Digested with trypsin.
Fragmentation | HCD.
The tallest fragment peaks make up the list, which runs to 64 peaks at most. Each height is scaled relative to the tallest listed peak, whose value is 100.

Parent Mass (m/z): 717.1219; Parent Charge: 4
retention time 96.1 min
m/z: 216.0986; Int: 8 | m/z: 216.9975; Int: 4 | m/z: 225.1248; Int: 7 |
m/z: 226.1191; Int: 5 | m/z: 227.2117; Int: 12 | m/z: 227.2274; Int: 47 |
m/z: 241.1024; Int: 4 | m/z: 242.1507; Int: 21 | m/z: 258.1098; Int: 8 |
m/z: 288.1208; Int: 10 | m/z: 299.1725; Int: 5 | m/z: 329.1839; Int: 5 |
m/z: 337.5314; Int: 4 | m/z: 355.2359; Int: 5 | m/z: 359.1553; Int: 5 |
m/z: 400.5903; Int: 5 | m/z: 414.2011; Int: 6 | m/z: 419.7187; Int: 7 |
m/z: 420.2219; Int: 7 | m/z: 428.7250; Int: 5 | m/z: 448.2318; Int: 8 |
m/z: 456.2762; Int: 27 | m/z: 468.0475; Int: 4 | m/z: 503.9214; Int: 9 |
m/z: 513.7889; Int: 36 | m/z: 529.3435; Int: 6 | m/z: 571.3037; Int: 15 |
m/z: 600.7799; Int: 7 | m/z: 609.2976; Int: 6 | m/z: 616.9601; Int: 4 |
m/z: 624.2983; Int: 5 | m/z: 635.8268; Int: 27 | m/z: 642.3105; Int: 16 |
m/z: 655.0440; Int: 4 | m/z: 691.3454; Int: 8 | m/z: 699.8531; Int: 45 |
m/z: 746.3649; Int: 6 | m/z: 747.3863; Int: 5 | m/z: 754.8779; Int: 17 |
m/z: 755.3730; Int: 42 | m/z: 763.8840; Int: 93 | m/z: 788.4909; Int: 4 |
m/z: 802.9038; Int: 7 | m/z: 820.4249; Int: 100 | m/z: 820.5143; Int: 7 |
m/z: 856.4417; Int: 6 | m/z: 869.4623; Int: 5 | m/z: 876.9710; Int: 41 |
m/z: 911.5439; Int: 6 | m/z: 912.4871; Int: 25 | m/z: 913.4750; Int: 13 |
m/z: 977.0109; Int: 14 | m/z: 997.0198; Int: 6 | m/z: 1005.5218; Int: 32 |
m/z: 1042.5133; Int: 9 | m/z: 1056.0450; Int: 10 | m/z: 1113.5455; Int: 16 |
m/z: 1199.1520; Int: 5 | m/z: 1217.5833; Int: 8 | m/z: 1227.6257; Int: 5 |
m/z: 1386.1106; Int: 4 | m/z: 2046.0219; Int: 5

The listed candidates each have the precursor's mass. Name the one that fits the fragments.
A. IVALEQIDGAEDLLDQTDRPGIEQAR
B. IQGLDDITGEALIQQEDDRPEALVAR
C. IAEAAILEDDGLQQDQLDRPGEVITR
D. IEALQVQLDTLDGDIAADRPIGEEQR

B - IQGLDDITGEALIQQEDDRPEALVAR.

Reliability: 0.99
Peak identities: 225.12 = b2-NH3; 242.15 = b2; 258.11 = internal QE; 288.12 = internal TGE; 299.17 = b3; 355.24 = internal LIQ; 359.16 = internal TGEA; 414.20 = internal QGLD; 456.28 = y8²⁺; 513.79 = y9²⁺; 529.34 = y5; 571.30 = y10²⁺; 624.30 = b6-H2O; 635.83 = y11²⁺; 642.31 = b6; 691.35 = y12-NH3²⁺; 699.85 = y12²⁺; 754.88 = y13-H2O²⁺; 755.37 = y13-NH3²⁺; 763.88 = y13²⁺; 820.42 = y14²⁺; 856.44 = b8; 876.97 = y15²⁺; 911.54 = y8; 912.49 = y16²⁺; 913.48 = b9; 977.01 = y17²⁺; 1005.52 = y18²⁺; 1042.51 = b10; 1056.05 = y19²⁺; 1113.55 = b11; 1227.63 = y22²⁺